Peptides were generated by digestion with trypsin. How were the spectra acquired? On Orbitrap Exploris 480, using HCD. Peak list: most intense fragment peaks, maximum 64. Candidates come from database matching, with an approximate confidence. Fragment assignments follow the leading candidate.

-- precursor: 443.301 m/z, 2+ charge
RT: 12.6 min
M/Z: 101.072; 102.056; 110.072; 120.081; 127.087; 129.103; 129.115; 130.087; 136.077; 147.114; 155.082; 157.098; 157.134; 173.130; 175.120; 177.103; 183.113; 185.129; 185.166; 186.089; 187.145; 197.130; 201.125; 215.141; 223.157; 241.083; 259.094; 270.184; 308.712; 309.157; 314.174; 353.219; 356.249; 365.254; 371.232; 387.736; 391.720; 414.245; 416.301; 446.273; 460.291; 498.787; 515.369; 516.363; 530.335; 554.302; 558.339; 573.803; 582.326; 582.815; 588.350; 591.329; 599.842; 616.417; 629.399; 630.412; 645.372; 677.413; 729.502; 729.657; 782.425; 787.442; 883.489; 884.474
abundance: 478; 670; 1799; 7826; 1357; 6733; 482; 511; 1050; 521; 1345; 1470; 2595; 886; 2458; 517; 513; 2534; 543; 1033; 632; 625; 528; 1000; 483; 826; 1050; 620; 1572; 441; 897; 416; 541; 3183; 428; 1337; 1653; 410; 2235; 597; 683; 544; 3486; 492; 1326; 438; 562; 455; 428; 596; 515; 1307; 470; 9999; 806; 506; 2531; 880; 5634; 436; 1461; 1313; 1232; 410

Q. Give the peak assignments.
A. 175.120 y1 +R; 416.301 y3 +LK; 515.369 y4 +V; 616.417 y5 +T; 308.712 y5++; 729.502 y6 +I; 365.254 y6++; 157.098 b2 +GV; 270.184 b3 +I; 371.232 b4 +T; 356.249 y6-H2O++; 353.219 b4-H2O; 129.103 a2; 173.130 int. TV-CO; 183.113 int. TV-H2O; 187.145 int. IT-CO; 197.130 int. IT-H2O; 201.125 int. TV; 215.141 int. IT; 129.115 Imm-R

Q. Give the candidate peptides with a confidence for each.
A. GVITVLKR
Confidence in the match: very strong, 99%
Also possible: none found

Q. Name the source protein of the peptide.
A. BH0493 protein (DEACI_3303, A0A8S0WQH3), residues 99 to 106.